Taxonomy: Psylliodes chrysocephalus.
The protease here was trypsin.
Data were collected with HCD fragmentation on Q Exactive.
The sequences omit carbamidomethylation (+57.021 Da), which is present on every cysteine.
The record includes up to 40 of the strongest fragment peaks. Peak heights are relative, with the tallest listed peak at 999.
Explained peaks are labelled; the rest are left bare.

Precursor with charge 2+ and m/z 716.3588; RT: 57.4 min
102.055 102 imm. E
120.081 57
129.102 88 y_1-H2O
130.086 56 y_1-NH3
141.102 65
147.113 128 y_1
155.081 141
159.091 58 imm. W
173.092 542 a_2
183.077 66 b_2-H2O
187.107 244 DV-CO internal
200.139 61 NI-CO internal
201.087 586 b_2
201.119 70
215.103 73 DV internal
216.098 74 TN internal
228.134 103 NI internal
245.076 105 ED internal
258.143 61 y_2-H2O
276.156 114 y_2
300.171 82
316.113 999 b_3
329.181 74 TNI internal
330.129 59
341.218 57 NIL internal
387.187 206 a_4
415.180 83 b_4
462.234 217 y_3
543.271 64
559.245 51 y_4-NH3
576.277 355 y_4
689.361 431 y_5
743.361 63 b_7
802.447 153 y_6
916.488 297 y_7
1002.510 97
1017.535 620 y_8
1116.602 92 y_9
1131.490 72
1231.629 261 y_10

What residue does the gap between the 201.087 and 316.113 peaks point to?
Spacing 115.026 -> aspartate (D), residue mass 115.027.

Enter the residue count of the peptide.
Length: 12 residues.

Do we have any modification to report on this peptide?
No modifications to list.

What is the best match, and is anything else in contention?
AEDVTNILNWEK 0.99